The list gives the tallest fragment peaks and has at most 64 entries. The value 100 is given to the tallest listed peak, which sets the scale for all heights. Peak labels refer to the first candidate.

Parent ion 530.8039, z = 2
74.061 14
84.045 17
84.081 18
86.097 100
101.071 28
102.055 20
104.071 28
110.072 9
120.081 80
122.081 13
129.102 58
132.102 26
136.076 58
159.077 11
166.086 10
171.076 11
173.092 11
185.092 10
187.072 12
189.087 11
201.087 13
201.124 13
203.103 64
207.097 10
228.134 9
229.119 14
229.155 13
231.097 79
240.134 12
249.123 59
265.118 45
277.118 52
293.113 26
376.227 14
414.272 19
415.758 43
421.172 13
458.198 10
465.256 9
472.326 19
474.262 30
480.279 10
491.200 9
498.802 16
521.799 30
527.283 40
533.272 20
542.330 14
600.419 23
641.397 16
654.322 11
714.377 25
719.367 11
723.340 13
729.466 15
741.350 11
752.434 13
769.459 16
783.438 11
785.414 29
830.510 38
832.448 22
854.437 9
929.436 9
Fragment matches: 86.097 L/I immonium | 231.097 b2 | 203.103 a2 | 415.758 y7++ | 830.510 y7 | 521.799 p-H2O++ | 132.102 y1 | 600.419 y5 | 102.055 E immonium | 472.326 y4 | 84.081 K-NH3 immonium | 84.045 E-H2O immonium | 729.466 y6 | 74.061 a1 | 480.279 y8++ | 465.256 b8++
Top candidate: TETEKALRL
ID confidence: 99%
Could also be: n/a
Modified residues: none
Molecular formula: C45H81N13O16
Calculated monoisotopic mass: 1059.5924 Da
Mass error: +0.8 ppm
Matched intensity: 35%
Bonds covered: 6 of 8
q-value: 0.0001

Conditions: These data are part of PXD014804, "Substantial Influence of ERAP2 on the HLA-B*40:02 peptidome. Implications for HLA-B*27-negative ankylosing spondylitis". This one is from Homo sapiens. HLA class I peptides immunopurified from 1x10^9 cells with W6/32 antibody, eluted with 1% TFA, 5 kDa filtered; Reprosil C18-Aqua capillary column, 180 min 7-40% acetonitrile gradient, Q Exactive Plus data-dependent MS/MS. Sample details: strain: HMy2.C1R transfected with HLA-B*40:02; material: B lymphoblastoid cells; extract: HLA class I-bound peptides (W6/32 immunoaffinity, acid elution). There was no protease digestion in this experiment. Tandem mass spectra were obtained by HCD.